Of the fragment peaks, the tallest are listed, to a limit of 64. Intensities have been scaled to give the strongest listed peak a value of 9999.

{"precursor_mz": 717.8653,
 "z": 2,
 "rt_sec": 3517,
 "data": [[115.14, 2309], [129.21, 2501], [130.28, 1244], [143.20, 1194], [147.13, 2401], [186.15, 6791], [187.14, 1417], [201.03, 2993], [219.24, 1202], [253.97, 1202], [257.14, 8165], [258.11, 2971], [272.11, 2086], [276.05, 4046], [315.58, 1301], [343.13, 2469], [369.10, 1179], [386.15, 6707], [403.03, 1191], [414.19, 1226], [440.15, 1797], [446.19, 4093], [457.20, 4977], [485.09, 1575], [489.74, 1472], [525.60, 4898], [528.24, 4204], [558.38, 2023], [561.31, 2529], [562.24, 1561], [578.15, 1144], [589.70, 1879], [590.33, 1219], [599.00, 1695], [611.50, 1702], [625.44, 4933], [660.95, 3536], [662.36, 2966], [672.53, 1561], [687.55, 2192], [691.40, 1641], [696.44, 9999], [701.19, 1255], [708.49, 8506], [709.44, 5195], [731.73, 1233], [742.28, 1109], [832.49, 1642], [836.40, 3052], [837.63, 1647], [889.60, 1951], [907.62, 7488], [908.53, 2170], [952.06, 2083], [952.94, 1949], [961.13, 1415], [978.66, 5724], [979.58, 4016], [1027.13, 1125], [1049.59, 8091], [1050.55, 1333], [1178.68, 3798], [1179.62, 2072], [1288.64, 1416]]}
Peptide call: [Carbamyl]-AAAEAAAKFDGIEK - 90%
Modifications: carbamylation on the N-terminus | Monoisotopic mass: 1433.7151 Da | Precursor mass error: +0.7 ppm | Share of listed intensity explained: 61% | Cleavages seen: 12 of 13 | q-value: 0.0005 | Order taken from the database: G11-I12
Ion assignments: 708.49 = y6, 257.14 = b3, 1049.59 = y10, 907.62 = y8, 186.15 = b2, 386.15 = b4, 978.66 = y9, 457.20 = b5, 625.44 = y12++, 525.60 = y10++, 528.24 = b6, 446.19 = y4, 276.05 = y2, 979.58 = y9 M+1, 1178.68 = y11, 660.95 = y13++, 836.40 = y7, 561.31 = y5, 129.21 = y1-H2O, 147.13 = y1, 115.14 = b1, 908.53 = y8 M+1, 1179.62 = y11 M+1, 691.40 = y6-NH3, 489.74 = y9++, 1288.64 = b13, 1050.55 = y10 M+1

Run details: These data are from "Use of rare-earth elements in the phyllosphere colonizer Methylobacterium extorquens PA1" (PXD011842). This one is from Methylorubrum extorquens PA1. Sample details: strain: PA1; material: bacterial cells. The peptides result from digestion with trypsin. Fragmentation by HCD; spectra measured on Orbitrap Fusion. Fragment m/z values are accurate only to about 0.5.